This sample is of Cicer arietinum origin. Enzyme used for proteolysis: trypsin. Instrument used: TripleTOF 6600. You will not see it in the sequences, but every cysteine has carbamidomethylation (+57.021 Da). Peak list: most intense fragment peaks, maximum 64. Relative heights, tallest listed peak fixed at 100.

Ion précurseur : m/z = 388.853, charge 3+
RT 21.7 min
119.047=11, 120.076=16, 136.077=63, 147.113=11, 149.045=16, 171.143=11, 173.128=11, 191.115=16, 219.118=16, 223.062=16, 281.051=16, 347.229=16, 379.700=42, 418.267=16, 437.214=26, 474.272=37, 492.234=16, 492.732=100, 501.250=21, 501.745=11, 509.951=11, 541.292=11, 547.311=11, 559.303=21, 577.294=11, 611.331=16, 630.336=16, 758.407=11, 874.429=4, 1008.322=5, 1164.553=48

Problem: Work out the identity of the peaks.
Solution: 492.73: y8-NH3²⁺, 136.08: imm Y, 1164.55: prec, 379.70: y6²⁺, 474.27: y4, 437.21: y7²⁺, 501.25: y8²⁺, 492.23: y8-H2O²⁺, 611.33: y5, 758.41: y6

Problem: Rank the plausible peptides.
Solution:
* YQDFHDALR 0.99

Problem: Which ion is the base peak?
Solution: That's y8-NH3²⁺ at m/z 492.732, in other words the last 8 residues (QDFHDALR), charge 2+ after loss of ammonia.

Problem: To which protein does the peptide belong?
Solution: Uncharacterized protein LOC101512311 (LOC101512311, A0A1S2Y430), residues 245 to 253.

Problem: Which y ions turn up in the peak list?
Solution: y4, y5, y6, y7 and y8.

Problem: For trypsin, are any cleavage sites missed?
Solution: No.